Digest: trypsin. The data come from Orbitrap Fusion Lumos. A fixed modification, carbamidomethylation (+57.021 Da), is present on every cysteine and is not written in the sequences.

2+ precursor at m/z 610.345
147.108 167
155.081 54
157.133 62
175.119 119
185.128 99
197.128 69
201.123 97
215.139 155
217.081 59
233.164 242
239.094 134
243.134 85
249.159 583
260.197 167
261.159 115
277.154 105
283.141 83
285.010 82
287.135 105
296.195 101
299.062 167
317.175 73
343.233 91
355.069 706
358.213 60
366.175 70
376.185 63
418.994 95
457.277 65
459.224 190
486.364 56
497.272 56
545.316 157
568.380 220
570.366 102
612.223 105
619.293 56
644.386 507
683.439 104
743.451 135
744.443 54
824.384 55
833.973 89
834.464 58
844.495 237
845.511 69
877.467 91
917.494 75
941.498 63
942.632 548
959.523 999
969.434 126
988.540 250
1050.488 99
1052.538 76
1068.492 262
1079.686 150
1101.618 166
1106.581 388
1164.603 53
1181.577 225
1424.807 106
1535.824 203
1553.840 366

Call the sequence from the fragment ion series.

The precursor has m/z 610.345 and charge 2+, which gives a neutral mass of 1218.675 Da.

y series, C-terminal end first, starting from the mass of water plus a proton (19.018):
y1 175.119: +156.101 = R
y ion 545.316: +370.197 = residues not identified by this step
y ion 644.386: +99.070 = V
y ion 743.451: +99.065 = V
y ion 844.495: +101.044 = T
y ion 959.523: +115.028 = D
y ion 1106.581: +147.058 = F
What remains between the final y ion and the whole peptide (MH+)? 113.10 = L/I

b series, reading in from the N-terminus, initial value a proton (1.007):
b2 261.159: +260.152 = maybe F + L/I; order not shown
b3 376.185: +115.026 = D

Partial sequence: LFDTVV(370.197 Da)R. Read L as L or I.

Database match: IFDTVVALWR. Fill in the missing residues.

- ALW: calculated 370.200, observed 370.197
Its calculated mass is 1218.676 Da, and the precursor gives 1218.675.

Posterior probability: 0.99
Peak annotations:
| m/z | ion |
|---|---|
| 175.119 | y1 |
| 233.164 | a2 |
| 261.159 | b2 |
| 376.185 | b3 |
| 459.224 | b4-H2O |
| 545.316 | y4 |
| 644.386 | y5 |
| 743.451 | y6 |
| 844.495 | y7 |
| 959.523 | y8 |
| 1106.581 | y9 |